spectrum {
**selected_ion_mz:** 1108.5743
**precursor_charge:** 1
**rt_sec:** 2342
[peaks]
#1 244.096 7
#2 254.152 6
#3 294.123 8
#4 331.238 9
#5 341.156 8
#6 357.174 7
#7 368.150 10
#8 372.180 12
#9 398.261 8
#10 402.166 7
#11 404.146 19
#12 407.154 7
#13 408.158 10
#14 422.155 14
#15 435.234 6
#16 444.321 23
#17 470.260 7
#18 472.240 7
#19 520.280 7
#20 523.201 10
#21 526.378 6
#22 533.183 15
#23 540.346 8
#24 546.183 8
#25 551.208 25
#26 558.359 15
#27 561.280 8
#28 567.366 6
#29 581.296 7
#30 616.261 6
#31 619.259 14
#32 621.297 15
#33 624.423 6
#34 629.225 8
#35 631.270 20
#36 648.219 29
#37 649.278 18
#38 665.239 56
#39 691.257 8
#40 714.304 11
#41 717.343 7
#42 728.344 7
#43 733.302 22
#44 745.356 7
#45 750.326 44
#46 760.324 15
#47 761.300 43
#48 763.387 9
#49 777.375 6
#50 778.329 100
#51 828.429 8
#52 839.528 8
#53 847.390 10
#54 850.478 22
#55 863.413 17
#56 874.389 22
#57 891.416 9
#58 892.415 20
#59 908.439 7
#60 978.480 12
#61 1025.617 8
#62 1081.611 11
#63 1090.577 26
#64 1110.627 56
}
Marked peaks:
mz,ion
331.24,y3
444.32,y4
558.36,y5
850.48,y7
422.16,b3
551.21,b4
665.24,b5
778.33,b6
891.42,b7
533.18,b4-H2O
648.22,b5-NH3
760.32,b6-H2O
761.30,b6-NH3
874.39,b7-NH3
523.20,a4
750.33,a6
863.41,a7
1090.58,precursor-H2O
244.10,int EN
357.17,int ENL
407.15,int YEN
470.26,int ENLL
Likeliest peptide: EEYENLLKA (prob. 99%)
PTMs: none | Elemental formula: C49H77N11O18 | Calculated mass: 1107.5448 Da | Share of listed intensity explained: 54% | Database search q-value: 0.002 | Protein: Desmoplakin (DSP, P15924) | Protein positions: 253-261 | Organism: Homo sapiens | Order not fixed by the main ion series: K8-A9

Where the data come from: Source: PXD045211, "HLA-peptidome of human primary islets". Species: Homo sapiens. Recorded for this sample: material: pancreatic islets; clinical group: non-diabetic donor; treatment: none (untreated); extract: HLA class I-bound peptides (W6/32 immunoprecipitation). Prep note: protease digestion skipped. The data come from timsTOF SCP.